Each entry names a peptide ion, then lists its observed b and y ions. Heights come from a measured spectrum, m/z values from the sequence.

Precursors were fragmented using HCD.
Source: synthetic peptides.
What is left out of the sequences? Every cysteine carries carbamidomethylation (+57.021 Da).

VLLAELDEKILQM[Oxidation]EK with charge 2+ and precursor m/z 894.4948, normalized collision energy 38
1. (1575.830 1) <y13+>
2. (1512.834 1) <b13+>
3. (1462.746 5) <y12+>
4. (1391.709 4) <y11+>
5. (1262.666 5) <y10+>
6. (1149.582 9) <y9+>
7. (1124.656 3) <b10+>
8. (1034.555 8) <y8+>
9. (905.512 7) <y7+>
10. (883.477 2) <b8+>
11. (788.419 2) <y13++>
12. (777.417 11) <y6+>
13. (756.921 2) <b13++>
14. (754.435 3) <b7+>
15. (731.877 3) <y12++>
16. (696.358 3) <y11++>
17. (664.333 25) <y5+>
18. (631.837 1) <y10++>
19. (575.295 2) <y9++>
20. (551.249 9) <y4+>
21. (526.324 6) <b5+>
22. (517.781 1) <y8++>
23. (423.191 16) <y3+>
24. (397.281 7) <b4+>
25. (326.244 29) <b3+>
26. (276.155 7) <y2+>
27. (213.160 100) <b2+>
28. (147.113 7) <y1+>

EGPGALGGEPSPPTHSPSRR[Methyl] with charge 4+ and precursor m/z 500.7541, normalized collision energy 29
1. (768.352 6) <b9+>
2. (738.371 14) <y14++>
3. (709.860 4) <y13++>
4. (639.310 6) <b8+>
5. (616.828 100) <y11++>
6. (605.315 2) <y18+++>
7. (582.288 6) <b7+>
8. (568.302 22) <y10++>
9. (524.786 66) <y9++>
10. (476.260 24) <y8++>
11. (427.733 2) <y7++>
12. (412.183 4) <b5+>
13. (411.555 31) <y11+++>
14. (350.193 51) <y9+++>
15. (189.135 7) <y1+>
16. (187.071 5) <b2+>

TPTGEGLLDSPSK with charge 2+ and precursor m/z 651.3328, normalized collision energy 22
1. (1200.611 2) <y12+>
2. (1155.553 3) <b12+>
3. (1103.558 37) <y11+>
4. (1002.510 30) <y10+>
5. (971.468 8) <b10+>
6. (945.489 10) <y9+>
7. (884.436 38) <b9+>
8. (816.446 38) <y8+>
9. (769.409 7) <b8+>
10. (759.425 7) <y7+>
11. (656.325 12) <b7+>
12. (646.341 29) <y6+>
13. (600.809 100) <y12++>
14. (552.283 56) <y11++>
15. (533.257 20) <y5+>
16. (486.219 27) <b5+>
17. (418.230 65) <y4+>
18. (357.177 7) <b4+>
19. (331.198 18) <y3+>
20. (300.155 12) <b3+>
21. (234.145 2) <y2+>
22. (199.108 32) <b2+>
23. (147.113 5) <y1+>

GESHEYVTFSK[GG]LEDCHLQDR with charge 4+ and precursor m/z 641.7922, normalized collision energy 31
1. (1185.532 18) <y9+>
2. (1137.485 12) <b10+>
3. (1072.448 28) <y8+>
4. (1050.453 12) <b9+>
5. (943.405 15) <y7+>
6. (931.447 10) <y14++>
7. (903.384 36) <b8+>
8. (881.912 28) <y13++>
9. (831.389 43) <y12++>
10. (828.378 11) <y6+>
11. (802.337 48) <b7+>
12. (757.854 100) <y11++>
13. (714.338 41) <y10++>
14. (703.268 41) <b6+>
15. (668.347 12) <y5+>
16. (593.269 77) <y9++>
17. (554.595 20) <y12+++>
18. (536.727 34) <y8++>
19. (531.289 24) <y4+>
20. (505.572 40) <y11+++>
21. (472.206 15) <y7++>
22. (452.196 21) <b8++>
23. (418.204 32) <y3+>
24. (414.693 52) <y6++>
25. (411.162 8) <b4+>
26. (334.677 9) <y5++>
27. (290.146 12) <y2+>
28. (187.071 15) <b2+>
29. (175.119 26) <y1+>

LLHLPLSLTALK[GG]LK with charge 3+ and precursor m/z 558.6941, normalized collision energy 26
1. (1172.740 4) <b11+>
2. (1059.656 12) <b10+>
3. (988.619 10) <b9+>
4. (987.620 7) <y8+>
5. (900.588 9) <y7+>
6. (887.571 33) <b8+>
7. (787.504 100) <y6+>
8. (774.487 53) <b7+>
9. (764.485 3) <b13++>
10. (724.453 7) <y12++>
11. (707.943 6) <b12++>
12. (687.455 47) <b6+>
13. (686.456 93) <y5+>
14. (655.924 5) <y11++>
15. (615.419 98) <y4+>
16. (599.382 4) <y10++>
17. (586.874 3) <b11++>
18. (574.371 5) <b5+>
19. (530.332 11) <b10++>
20. (502.335 61) <y3+>
21. (494.813 30) <b9++>
22. (494.313 4) <y8++>
23. (477.318 34) <b4+>
24. (450.797 10) <y7++>
25. (444.289 19) <b8++>
26. (394.255 37) <y6++>
27. (387.747 14) <b7++>
28. (364.234 10) <b3+>
29. (344.231 6) <b6++>
30. (343.732 10) <y5++>
31. (308.213 6) <y4++>
32. (287.689 3) <b5++>
33. (260.197 19) <y2+>
34. (227.175 3) <b2+>
35. (147.113 9) <y1+>

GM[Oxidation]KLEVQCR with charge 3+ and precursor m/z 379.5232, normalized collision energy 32
1. (804.403 11) <y6+>
2. (691.319 15) <y5+>
3. (575.286 18) <b5+>
4. (562.277 32) <y4+>
5. (540.270 3) <y8++>
6. (466.753 5) <y7++>
7. (463.208 100) <y3+>
8. (446.243 10) <b4+>
9. (335.150 70) <y2+>
10. (333.159 6) <b3+>
11. (232.108 3) <y3++>
12. (205.064 9) <b2+>
13. (175.119 70) <y1+>

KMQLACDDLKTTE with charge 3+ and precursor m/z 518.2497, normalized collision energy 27
1. (1075.491 6) <b9+>
2. (981.419 13) <y8+>
3. (962.407 15) <b8+>
4. (847.380 5) <b7+>
5. (821.389 29) <y7+>
6. (732.353 7) <b6+>
7. (706.362 20) <y6+>
8. (703.344 17) <b12++>
9. (652.820 12) <b11++>
10. (591.335 27) <y5+>
11. (572.323 60) <b5+>
12. (501.285 48) <b4+>
13. (491.213 17) <y8++>
14. (478.251 33) <y4+>
15. (388.201 27) <b3+>
16. (366.680 5) <b6++>
17. (350.156 2) <y3+>
18. (296.171 3) <y5++>
19. (286.665 11) <b5++>
20. (260.143 4) <b2+>
21. (251.146 3) <b4++>
22. (249.108 22) <y2+>
23. (148.060 100) <y1+>

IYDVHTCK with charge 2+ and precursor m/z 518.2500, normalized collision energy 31
1. (922.409 70) <y7+>
2. (889.387 1) <b7+>
3. (759.345 100) <y6+>
4. (729.357 2) <b6+>
5. (644.318 31) <y5+>
6. (628.309 2) <b5+>
7. (545.250 32) <y4+>
8. (461.708 38) <y7++>
9. (408.191 25) <y3+>
10. (392.182 19) <b3+>
11. (380.176 11) <y6++>
12. (322.663 6) <y5++>
13. (307.143 10) <y2+>
14. (277.155 14) <b2+>
15. (273.129 3) <y4++>
16. (147.113 4) <y1+>

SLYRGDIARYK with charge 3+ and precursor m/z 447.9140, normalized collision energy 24
1. (692.336 15) <b6+>
2. (650.398 2) <y5+>
3. (627.851 9) <y10++>
4. (598.315 2) <b10++>
5. (571.309 100) <y9++>
6. (537.314 8) <y4+>
7. (516.783 2) <b9++>
8. (489.778 3) <y8++>
9. (466.277 2) <y3+>
10. (325.703 15) <y5++>
11. (201.123 7) <b2+>
12. (147.113 3) <y1+>

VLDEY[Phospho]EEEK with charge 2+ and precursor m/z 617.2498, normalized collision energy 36
1. (1134.424 22) <y8+>
2. (1021.340 100) <y7+>
3. (906.313 23) <y6+>
4. (777.270 24) <y5+>
5. (567.716 1) <y8++>
6. (534.241 15) <y4+>
7. (511.174 2) <y7++>
8. (405.198 14) <y3+>
9. (328.187 5) <b3+>
10. (276.155 14) <y2+>
11. (213.160 23) <b2+>
12. (147.113 8) <y1+>

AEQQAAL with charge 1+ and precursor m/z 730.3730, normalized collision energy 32
1. (599.278 17) <b6+>
2. (528.241 99) <b5+>
3. (457.204 52) <b4+>
4. (402.235 19) <y4+>
5. (329.146 100) <b3+>
6. (203.139 12) <y2+>
7. (201.087 68) <b2+>
8. (132.102 13) <y1+>

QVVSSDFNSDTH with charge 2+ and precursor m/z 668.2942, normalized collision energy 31
1. (1207.523 7) <y11+>
2. (1108.454 90) <y10+>
3. (1009.386 100) <y9+>
4. (922.354 46) <y8+>
5. (835.322 28) <y7+>
6. (720.295 38) <y6+>
7. (573.226 29) <y5+>
8. (505.197 6) <y9++>
9. (459.183 23) <y4+>
10. (372.151 13) <y3+>
11. (327.203 21) <b3+>
12. (257.124 46) <y2+>
13. (228.134 66) <b2+>
14. (156.077 76) <y1+>

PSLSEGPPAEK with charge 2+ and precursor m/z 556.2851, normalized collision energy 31
1. (1014.510 80) <y10+>
2. (965.457 6) <b10+>
3. (927.478 66) <y9+>
4. (814.394 100) <y8+>
5. (727.362 34) <y7+>
6. (598.320 83) <y6+>
7. (571.272 5) <b6+>
8. (541.298 45) <y5+>
9. (514.251 9) <b5+>
10. (464.243 5) <y9++>
11. (444.245 13) <y4+>
12. (385.208 10) <b4+>
13. (347.193 5) <y3+>
14. (298.176 17) <b3+>
15. (276.155 7) <y2+>
16. (185.092 67) <b2+>
17. (147.113 28) <y1+>

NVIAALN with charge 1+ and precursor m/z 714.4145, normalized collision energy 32
1. (469.277 52) <b5+>
2. (398.240 64) <b4+>
3. (327.203 82) <b3+>
4. (317.182 10) <y3+>
5. (246.145 18) <y2+>
6. (214.119 100) <b2+>
7. (133.061 15) <y1+>